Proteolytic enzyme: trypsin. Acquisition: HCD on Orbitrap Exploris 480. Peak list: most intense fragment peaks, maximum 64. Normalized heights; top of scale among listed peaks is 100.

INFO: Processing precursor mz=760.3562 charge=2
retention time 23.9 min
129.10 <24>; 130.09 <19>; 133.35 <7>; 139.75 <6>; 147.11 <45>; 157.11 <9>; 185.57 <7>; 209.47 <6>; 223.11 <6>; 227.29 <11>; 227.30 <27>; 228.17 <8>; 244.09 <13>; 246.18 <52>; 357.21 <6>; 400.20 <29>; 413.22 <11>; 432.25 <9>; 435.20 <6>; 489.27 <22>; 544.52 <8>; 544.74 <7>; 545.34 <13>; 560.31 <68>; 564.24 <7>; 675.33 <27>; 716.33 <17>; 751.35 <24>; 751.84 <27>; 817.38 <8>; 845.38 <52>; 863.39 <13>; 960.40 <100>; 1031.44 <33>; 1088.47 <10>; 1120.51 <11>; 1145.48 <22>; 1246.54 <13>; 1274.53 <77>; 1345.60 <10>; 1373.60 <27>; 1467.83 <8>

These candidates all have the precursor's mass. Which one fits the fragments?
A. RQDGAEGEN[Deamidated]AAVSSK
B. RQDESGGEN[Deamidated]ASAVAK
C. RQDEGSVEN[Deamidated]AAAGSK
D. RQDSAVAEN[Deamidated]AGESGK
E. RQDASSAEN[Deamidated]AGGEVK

E.

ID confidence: 0.99
Marked peaks:
129.10: y_1-H2O
130.09: y_1-NH3
147.11: y_1
228.17: y_2-H2O
244.09: internal QD
246.18: y_2
357.21: y_3-H2O
400.20: b_3
432.25: y_4
489.27: y_5
544.74: b_11^2
560.31: y_6
564.24: b_12-H2O^2
675.33: y_7
716.33: b_7
751.35: parent-H2O^2
751.84: parent-NH3^2
817.38: a_8
845.38: b_8
960.40: b_9
1031.44: b_10
1088.47: b_11
1120.51: y_12
1145.48: b_12
1274.53: b_13
1345.60: y_14-H2O
1373.60: b_14